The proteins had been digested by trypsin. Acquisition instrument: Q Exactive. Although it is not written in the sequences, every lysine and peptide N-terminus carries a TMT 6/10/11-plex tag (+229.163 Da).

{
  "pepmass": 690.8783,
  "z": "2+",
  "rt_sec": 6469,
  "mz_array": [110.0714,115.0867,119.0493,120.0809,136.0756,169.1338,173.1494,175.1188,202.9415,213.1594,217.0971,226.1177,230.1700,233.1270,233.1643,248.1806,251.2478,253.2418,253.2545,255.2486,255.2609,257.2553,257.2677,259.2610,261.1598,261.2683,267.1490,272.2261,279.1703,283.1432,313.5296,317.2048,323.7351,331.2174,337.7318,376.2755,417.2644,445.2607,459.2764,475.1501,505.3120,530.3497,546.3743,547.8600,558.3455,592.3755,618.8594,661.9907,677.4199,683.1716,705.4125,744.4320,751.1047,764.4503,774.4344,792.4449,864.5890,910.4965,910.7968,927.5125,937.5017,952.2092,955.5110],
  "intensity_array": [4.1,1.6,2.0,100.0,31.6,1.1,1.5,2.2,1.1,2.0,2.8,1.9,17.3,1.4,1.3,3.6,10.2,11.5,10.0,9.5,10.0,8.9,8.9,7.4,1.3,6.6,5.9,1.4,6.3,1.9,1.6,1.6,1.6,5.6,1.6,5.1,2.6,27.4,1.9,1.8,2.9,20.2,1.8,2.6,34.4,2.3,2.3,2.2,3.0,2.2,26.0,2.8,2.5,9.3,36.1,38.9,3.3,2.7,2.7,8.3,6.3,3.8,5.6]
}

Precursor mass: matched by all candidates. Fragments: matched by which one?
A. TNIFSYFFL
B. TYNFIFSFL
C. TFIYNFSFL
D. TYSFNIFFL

Option: A; peptide: TNIFSYFFL. A count of matched b and y ions gives 7 for A, 2 for B, 2 for C and 3 for D.

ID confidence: 99%
Assignments: Imm-F = 120.0809, b5+ = 792.4449, b5-H2O+ = 774.4344, b3+ = 558.3455, Imm-Y = 136.0756, b2+ = 445.2607, b4+ = 705.4125, a3+ = 530.3497, whole tag = 230.1700, a5+ = 764.4503, a6+ = 927.5125, y2+ = 279.1703, b6-H2O+ = 937.5017, b6+ = 955.5110, b1+ = 331.2174, a4+ = 677.4199, a2+ = 417.2644, y2-H2O+ = 261.1598